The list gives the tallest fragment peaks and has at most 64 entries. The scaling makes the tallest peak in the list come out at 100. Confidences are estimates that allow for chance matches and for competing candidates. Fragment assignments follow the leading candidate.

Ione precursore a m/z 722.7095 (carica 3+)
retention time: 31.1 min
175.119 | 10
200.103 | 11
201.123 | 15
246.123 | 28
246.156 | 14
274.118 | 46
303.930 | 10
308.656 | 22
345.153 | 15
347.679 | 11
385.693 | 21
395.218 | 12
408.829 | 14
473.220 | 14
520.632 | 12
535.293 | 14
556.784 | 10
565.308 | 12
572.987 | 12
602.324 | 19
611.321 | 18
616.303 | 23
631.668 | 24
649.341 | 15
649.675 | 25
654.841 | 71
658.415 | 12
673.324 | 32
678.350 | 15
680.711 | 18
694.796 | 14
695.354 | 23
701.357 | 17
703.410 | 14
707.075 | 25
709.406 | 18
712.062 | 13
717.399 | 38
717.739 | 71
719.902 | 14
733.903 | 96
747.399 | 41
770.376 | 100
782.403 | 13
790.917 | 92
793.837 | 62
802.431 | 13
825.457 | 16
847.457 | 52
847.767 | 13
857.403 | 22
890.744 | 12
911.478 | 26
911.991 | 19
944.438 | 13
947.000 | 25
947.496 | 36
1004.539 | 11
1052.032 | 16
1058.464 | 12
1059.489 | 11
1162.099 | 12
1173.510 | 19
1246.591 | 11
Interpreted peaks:
* 175.119 = y1 +R
* 395.218 = y8^2
* 556.784 = y11^2 +GHE
* 654.841 = y13^2 +PV
* 747.399 = y15^2 +GK
* 790.917 = y16^2 +S
* 847.457 = y17^2 +L
* 911.478 = y18^2 +Q
* 947.000 = y19^2 +A
* 631.668 = y19^3
* 274.118 = b2 +SW
* 345.153 = b3 +A
* 473.220 = b4 +Q
* 673.324 = b6 +LS
* 782.403 = y16-NH3^2
* 616.303 = b12-NH3^2
* 246.123 = a2
* 947.496 = y19^2 13C
Peptide candidates:
#1 SWAQLSGKPVGHEGGLRGSSR (0.90)
Chemical formula: C92H148N32O29 | Calculated mass: 2165.1090 Da | Precursor mass error: -1.1 ppm | Cleavages seen: 9 of 20 | Protein match: Protein PRRC2B (Prrc2b, Q7TPM1) | Residues: 143-163 | Organism: Mus musculus | Neutral mass: 2165.107 Da
Probable second peptide in the scan: GGRPGLSSLPPRGPHHLDNSSPGPGSEAR, charge 4, m/z 723.12; its peaks: y2 246.156, y8 770.376, b9 825.457, y10 944.438, y12 1173.510

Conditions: Sample organism: Mus musculus. Experimental condition: strain: NRAS-mutated mouse melanoma cells; material: cultured melanoma cells; medium: HAM F-12 with 10% fetal bovine serum; extract: anti-ARAF immunoprecipitation, on-bead tryptic digest. Digestion of the proteins employed trypsin. MS/MS on Q Exactive HF-X, fragmentation by HCD.